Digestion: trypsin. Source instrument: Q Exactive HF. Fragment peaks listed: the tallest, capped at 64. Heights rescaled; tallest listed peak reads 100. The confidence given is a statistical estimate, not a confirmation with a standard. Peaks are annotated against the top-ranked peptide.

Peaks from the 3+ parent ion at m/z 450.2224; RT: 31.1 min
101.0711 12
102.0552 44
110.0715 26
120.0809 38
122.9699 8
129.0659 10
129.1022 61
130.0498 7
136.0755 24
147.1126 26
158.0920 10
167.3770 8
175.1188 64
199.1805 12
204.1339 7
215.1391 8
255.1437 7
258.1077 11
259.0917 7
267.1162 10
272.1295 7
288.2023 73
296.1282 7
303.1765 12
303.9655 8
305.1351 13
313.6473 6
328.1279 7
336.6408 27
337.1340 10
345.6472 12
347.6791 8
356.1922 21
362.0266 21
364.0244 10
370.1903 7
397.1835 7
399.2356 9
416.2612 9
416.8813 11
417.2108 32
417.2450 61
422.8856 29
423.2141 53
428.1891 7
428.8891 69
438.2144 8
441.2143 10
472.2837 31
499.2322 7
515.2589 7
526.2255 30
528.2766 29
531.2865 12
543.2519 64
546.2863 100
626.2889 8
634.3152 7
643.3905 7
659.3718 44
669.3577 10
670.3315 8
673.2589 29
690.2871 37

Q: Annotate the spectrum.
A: 546.2863 -> y4; 288.2023 -> y2; 428.8891 -> p-CH4SO+++; 543.2519 -> b4; 175.1188 -> y1; 417.2450 -> y3; 102.0552 -> imm E; 659.3718 -> y5; 690.2871 -> b5; 526.2255 -> b4-NH3; 673.2589 -> b5-NH3; 528.2766 -> y4-H2O; 336.6408 -> b5-H2O++; 101.0711 -> a1; 345.6472 -> b5++; 337.1340 -> b5-NH3++; 158.0920 -> y1-NH3; 399.2356 -> y3-H2O; 626.2889 -> b5-CH4SO; 259.0917 -> internal EE; 515.2589 -> a4; 397.1835 -> b3-NH3; 272.1295 -> b4++

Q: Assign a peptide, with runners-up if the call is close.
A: QREEM(ox)LEEIR
Confidence: 0.99